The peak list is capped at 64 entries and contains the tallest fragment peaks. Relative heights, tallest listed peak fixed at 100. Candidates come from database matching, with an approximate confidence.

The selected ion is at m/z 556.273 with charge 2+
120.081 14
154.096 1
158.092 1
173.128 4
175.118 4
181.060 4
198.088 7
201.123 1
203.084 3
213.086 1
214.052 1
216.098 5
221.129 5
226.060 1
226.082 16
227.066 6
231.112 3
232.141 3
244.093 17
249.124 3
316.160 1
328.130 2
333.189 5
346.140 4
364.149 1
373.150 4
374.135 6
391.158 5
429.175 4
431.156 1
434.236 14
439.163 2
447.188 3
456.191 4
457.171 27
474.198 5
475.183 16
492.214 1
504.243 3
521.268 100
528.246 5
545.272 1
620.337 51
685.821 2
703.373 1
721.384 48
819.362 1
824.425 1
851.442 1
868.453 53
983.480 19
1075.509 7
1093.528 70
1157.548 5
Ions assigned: 120.08 (F immonium); 158.09 (y1-17); 173.13 (int. TV-28); 175.12 (y1); 201.12 (int. TV); 216.10 (a2); 221.13 (int. FT-28); 226.08 (b2-18); 227.07 (b2-17); 231.11 (int. FT-18); 232.14 (y2); 244.09 (b2); 249.12 (int. FT); 316.16 (y3-17); 333.19 (y3); 346.14 (int. DFT-18); 364.15 (int. DFT); 373.15 (b3-18); 374.14 (b3-17); 391.16 (b3); 434.24 (y4); 474.20 (b4-18); 475.18 (b4-17); 492.21 (b4); 504.24 (y5-17); 521.27 (y5); 620.34 (y6); 703.37 (y7-18); 721.38 (y7); 868.45 (y8); 983.48 (y9)
Likeliest peptide: QDFTVSTTGR
How sure: 99%
Competing matches: none found
Modifications: none; Elemental formula: C46H74N14O18; Calculated mass: 1110.5306 Da; Intensity explained: 73%; Cleavages seen: 9 of 9; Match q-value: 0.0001; From protein: Protein arginine N-methyltransferase (LOC113498157, A0A7E5VZY1); Organism: Trichoplusia ni; Measured neutral mass: 1110.531 Da

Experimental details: Species listed for the study: Spodoptera frugiperda and Trichoplusia ni. Recorded for this sample: strain: High Five; material: cells; extract: tryptic peptides, high pH reversed-phase prefractionated; method: MaxQuant Andromeda peak list, HCD FTMS. Digestion was done with trypsin. Multiply charged fragments may be listed at their singly charged m/z, since the data were charge-deconvoluted.